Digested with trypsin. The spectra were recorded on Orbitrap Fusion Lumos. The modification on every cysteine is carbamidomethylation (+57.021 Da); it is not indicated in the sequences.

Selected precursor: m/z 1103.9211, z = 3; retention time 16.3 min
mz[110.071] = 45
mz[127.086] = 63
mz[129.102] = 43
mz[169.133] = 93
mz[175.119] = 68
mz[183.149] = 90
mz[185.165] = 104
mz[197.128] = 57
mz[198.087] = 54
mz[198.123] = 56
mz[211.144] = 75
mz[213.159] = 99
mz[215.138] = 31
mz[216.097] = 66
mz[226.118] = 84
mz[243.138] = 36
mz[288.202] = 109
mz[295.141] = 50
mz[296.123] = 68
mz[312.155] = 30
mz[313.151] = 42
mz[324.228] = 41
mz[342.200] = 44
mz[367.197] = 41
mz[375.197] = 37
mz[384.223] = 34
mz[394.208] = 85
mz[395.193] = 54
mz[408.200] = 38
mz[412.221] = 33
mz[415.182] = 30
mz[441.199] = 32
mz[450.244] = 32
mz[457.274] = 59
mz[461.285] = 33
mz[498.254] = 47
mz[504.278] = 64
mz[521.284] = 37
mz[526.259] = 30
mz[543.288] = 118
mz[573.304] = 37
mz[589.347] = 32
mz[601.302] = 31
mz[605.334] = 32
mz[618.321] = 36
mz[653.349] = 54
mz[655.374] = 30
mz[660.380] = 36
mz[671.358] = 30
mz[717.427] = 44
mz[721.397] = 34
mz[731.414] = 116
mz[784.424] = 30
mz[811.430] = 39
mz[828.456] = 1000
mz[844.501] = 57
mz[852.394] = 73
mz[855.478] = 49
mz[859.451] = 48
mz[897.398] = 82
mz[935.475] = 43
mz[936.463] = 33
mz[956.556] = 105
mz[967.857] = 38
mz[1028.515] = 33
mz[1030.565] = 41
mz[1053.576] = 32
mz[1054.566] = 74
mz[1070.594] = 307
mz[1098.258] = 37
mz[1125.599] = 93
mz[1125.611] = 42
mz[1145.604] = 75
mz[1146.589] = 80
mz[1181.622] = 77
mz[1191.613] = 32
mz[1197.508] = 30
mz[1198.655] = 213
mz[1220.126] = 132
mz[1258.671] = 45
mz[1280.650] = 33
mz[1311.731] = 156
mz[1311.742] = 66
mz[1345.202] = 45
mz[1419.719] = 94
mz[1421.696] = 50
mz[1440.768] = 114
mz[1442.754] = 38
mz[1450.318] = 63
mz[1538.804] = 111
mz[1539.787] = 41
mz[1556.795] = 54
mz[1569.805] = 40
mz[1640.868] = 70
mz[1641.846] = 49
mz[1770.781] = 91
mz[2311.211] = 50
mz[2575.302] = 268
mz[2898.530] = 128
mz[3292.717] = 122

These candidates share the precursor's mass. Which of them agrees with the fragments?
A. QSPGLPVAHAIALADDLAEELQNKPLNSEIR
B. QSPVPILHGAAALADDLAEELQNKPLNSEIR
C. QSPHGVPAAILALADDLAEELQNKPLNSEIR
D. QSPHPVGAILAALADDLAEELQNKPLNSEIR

Result: B, QSPVPILHGAAALADDLAEELQNKPLNSEIR. The b and y ions that match come to 19 for A, 21 for B, 18 for C and 18 for D.

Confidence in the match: 0.99
Fragment annotation: immonium H 110.071, internal-PV-CO 169.133, y1 175.119, internal-PI-CO 183.149, internal-PV 197.128, b2-H2O 198.087, internal-PI 211.144, b2 216.097, y2 288.202, b3-H2O 295.141, b3-NH3 296.123, b3 313.151, internal-PIL 324.228, a4 384.223, b4-H2O 394.208, b4-NH3 395.193, b4 412.221, internal-LADD 415.182, internal-PILH 461.285, y4 504.278, internal-PILHGA 589.347, y5-NH3 601.302, b6-NH3 605.334, y5 618.321, b14-NH3 2+ 655.374, b7-H2O 717.427, b15 2+ 721.397, y6 731.414, y7-NH3 811.430, y7 828.456, b8-NH3 855.478, b19 2+ 935.475, y8 956.556, b11-H2O 1053.576, b11-NH3 1054.566, y9 1070.594, precursor-NH3 3+ 1098.258, b12-NH3 1125.599, y21-H2O 2+ 1146.589, y10-NH3 1181.622, y10 1198.655, y11 1311.742, y12 1440.768, b16-H2O 1538.804, b16-NH3 1539.787, b16 1556.795, y13 1569.805, y14 1640.868, y24 2575.302, y27 2898.530